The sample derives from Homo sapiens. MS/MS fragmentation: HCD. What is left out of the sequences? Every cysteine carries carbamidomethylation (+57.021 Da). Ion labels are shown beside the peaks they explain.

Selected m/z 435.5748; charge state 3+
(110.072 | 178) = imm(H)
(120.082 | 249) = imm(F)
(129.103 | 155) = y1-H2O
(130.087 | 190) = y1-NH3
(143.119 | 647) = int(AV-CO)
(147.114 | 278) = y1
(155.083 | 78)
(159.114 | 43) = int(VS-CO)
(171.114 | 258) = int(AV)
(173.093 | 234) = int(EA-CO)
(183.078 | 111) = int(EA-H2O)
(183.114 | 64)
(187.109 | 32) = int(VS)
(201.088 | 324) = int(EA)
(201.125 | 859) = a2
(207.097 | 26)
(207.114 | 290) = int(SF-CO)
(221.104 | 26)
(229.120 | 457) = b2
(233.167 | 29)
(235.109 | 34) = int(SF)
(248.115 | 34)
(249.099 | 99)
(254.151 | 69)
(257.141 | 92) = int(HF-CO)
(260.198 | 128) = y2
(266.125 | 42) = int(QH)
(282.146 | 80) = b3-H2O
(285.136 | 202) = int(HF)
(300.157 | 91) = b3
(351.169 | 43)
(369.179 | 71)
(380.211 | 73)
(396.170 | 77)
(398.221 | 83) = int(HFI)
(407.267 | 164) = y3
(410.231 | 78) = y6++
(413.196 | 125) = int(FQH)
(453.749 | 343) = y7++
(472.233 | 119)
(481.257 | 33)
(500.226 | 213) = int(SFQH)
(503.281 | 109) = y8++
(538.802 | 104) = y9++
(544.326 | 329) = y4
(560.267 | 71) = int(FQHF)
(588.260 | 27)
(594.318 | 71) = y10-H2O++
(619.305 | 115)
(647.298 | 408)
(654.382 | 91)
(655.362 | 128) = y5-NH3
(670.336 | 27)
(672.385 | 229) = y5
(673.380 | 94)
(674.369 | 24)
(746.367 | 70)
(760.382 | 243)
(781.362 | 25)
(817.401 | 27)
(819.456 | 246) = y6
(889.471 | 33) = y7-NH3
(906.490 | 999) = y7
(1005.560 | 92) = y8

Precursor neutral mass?
A neutral mass of 1303.703 Da follows from (m/z − 1.00728) × 3.

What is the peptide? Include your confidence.
- VEAVSFQHFIK | high, 99%

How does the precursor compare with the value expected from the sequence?
The expected m/z is 435.5714, making the error +7.7 ppm.